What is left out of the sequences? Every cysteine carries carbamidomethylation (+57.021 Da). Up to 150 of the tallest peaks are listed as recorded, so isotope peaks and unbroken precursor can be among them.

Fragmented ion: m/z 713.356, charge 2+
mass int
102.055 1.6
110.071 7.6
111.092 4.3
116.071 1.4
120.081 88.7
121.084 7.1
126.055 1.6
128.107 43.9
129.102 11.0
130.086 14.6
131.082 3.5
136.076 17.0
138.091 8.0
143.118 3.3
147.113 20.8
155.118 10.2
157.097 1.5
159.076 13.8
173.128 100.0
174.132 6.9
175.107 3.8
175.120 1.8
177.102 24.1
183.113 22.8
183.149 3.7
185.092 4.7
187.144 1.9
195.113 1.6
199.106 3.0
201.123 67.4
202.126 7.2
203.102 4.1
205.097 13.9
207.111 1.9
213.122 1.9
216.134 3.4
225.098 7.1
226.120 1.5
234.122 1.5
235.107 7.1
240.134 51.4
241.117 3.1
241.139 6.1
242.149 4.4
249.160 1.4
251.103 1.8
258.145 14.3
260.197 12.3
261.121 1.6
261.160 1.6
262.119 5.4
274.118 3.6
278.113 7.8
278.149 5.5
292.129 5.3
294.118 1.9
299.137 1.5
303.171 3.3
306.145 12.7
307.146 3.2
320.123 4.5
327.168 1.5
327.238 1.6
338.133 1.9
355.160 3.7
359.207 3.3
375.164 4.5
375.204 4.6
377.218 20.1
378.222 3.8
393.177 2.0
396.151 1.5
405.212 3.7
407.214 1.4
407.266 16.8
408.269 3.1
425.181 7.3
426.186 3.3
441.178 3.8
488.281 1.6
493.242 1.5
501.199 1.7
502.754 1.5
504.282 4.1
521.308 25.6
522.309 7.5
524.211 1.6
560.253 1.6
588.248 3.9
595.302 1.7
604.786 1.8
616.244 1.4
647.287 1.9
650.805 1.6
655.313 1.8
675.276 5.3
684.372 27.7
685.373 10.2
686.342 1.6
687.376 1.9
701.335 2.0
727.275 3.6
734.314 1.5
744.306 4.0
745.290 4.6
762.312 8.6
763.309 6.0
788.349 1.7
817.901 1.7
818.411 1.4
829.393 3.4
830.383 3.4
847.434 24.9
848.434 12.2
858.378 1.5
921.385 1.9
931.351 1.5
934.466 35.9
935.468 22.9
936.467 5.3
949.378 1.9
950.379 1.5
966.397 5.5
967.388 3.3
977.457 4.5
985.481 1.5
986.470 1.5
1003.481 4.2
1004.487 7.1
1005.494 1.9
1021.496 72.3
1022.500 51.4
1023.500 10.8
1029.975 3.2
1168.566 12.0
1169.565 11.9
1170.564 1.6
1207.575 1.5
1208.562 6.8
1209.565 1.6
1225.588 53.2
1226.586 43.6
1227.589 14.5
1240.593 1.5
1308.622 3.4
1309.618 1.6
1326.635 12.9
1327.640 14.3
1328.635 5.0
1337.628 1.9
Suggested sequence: VTGFSSYYNFIK
P(correct): 99%
Mods: none; Elemental formula: C69H96N14O19; Calculated monoisotopic mass: 1424.6976 Da; Intensity explained: 81%; Residues the ladder does not order: none
Fragment assignments: 120.08 imm. F, 121.08 imm. F iso1, 129.10 y1-18, 130.09 y1-17, 131.08 int(TG-28), 136.08 imm. Y, 147.11 y1, 159.08 int(TG), 173.13 a2, 174.13 a2 iso1, 177.10 int(GF-28), 183.11 b2-18, 201.12 b2, 202.13 b2 iso1, 205.10 int(GF), 207.11 int(FS-28), 234.12 int(NF-28), 235.11 int(FS), 240.13 b3-18, 241.14 b3-18 iso1, 251.10 int(SY), 258.15 b3, 260.20 y2, 261.16 int(FI), 262.12 int(NF), 274.12 int(GFS-18), 278.11 int(YN), 292.13 int(GFS), 306.15 int(TGF), 307.15 int(TGF) iso1, 320.12 int(SSY-18), 338.13 int(SSY), 375.20 int(NFI), 377.22 a4, 378.22 a4 iso1, 393.18 int(TGFS), 405.21 b4, 407.27 y3, 408.27 y3 iso1, 425.18 int(YNF), 426.19 int(YNF) iso1, 441.18 int(YYN), 501.20 int(SSYY), 504.28 y4-17, 521.31 y4, 522.31 y4 iso1, 588.25 int(YYNF), 604.79 y10-17(2+), 655.31 y11-17(2+), 684.37 y5, 685.37 y5 iso1, 847.43 y6, 848.43 y6 iso1, 934.47 y7, 935.47 y7 iso1, 936.47 y7 iso2, 1003.48 y8-18, 1021.50 y8, 1022.50 y8 iso1, 1023.50 y8 iso2, 1168.57 y9, 1169.57 y9 iso1, 1170.56 y9 iso2, 1207.58 y10-18, 1208.56 y10-17, 1209.57 y10-17 iso1, 1225.59 y10, 1226.59 y10 iso1, 1227.59 y10 iso2, 1308.62 y11-18, 1309.62 y11-18 iso1, 1326.64 y11, 1327.64 y11 iso1, 1328.64 y11 iso2

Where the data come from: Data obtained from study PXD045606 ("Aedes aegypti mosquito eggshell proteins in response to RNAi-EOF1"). Species sampled: Aedes aegypti aegypti. Sample conditions: material: eggshell from mature ovarian follicles; extract: 6 M guanidine hydrochloride extraction, gel band; time: 4 days after blood meal. Proteolysis was carried out with trypsin. Acquisition was done on Q Exactive Plus.